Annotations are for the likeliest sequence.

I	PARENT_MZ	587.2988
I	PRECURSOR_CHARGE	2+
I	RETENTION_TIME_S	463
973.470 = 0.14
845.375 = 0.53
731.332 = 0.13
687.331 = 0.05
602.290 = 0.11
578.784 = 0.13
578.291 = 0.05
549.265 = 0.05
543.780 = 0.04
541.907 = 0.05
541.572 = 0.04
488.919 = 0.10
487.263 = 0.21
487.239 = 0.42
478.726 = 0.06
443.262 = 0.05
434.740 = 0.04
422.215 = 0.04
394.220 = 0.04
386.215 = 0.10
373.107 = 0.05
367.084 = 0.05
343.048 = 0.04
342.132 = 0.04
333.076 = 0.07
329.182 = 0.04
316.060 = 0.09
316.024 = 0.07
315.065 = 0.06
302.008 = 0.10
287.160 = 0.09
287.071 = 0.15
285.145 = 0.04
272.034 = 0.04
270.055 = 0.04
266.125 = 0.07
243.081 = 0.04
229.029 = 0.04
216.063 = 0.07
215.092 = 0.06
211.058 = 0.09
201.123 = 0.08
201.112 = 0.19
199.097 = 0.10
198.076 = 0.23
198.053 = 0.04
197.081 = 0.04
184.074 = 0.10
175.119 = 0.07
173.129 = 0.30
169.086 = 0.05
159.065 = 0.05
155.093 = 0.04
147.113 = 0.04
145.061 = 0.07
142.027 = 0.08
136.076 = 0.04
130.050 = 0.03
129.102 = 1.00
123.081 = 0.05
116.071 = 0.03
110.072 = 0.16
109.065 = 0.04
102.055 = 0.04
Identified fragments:
102.055: immonium E
173.129: a2
175.119: y1
201.123: b2
386.215: y3
443.262: b4
478.726: y8-NH3^2+
487.239: y8^2+
487.263: y4
543.780: y9^2+
578.291: parent-H2O^2+
578.784: parent-NH3^2+
602.290: y5
687.331: b6
731.332: y6
845.375: y7
973.470: y8
Best hit: SLKNEDTPNR
Estimated confidence: firm
Modifications: none | Formula: C47H80N16O19 | Error: +3.8 ppm | Matched intensity: 38% | Backbone bonds with an ion: 8 of 9 | Protein's organism: Mus musculus | Precursor neutral mass: 1172.583 Da

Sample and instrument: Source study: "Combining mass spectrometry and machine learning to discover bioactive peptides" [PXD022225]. The biological source of the sample is Mus musculus. Sample conditions: material: brain; strain: C57BL/KS; genotype: Lepr db/+; health: lean control; time: age 15 weeks. No protease was used to prepare these peptides. Dissociation method: HCD.